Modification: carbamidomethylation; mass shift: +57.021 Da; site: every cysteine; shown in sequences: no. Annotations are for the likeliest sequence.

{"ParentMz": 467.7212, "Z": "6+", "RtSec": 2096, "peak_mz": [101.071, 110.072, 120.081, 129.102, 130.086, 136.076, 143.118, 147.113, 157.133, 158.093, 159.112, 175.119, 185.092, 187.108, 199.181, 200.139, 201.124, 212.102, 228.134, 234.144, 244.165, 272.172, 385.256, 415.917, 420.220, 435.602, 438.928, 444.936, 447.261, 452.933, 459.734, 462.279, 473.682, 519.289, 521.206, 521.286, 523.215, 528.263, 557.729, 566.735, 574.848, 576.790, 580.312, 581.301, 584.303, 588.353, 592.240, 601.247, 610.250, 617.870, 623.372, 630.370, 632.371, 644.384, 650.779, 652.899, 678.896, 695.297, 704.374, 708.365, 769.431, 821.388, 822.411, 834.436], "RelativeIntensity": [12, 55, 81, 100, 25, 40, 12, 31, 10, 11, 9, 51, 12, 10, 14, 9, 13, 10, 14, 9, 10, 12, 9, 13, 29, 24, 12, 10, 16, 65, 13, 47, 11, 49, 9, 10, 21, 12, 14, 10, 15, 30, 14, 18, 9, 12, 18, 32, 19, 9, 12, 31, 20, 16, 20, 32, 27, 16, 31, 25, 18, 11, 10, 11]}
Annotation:
175.12  y1
420.22  y4
519.29  y5
632.37  y6
769.43  y7
528.26  y10^2+
576.79  y11^2+
473.68  b8^2+
523.22  b9^2+
566.74  b10^2+
610.25  b11^2+
695.30  b13^2+
158.09  y1-NH3
185.09  b2-CH4SO
557.73  b10-H2O^2+
601.25  b11-H2O^2+
650.78  b12-H2O^2+
521.21  int. PNGDH
110.07  imm H
Best match: TM(+15.99)HGHDHNVSSVAIM(+15.99)PNGDHIVSASR
Conf.: probable, 90%
Close rivals: none found
Modifications: oxidation on M2 and oxidation on M15 | Formula: C114H181N39O40S2 | Calculated monoisotopic mass: 2800.2769 Da | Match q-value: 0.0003 | Neutral mass: 2800.284 Da

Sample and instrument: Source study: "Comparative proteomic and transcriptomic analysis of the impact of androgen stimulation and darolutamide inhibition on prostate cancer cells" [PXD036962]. The sample material stems from Homo sapiens. The proteins had been digested by trypsin. Precursors were fragmented using HCD; instrument: Q Exactive Plus.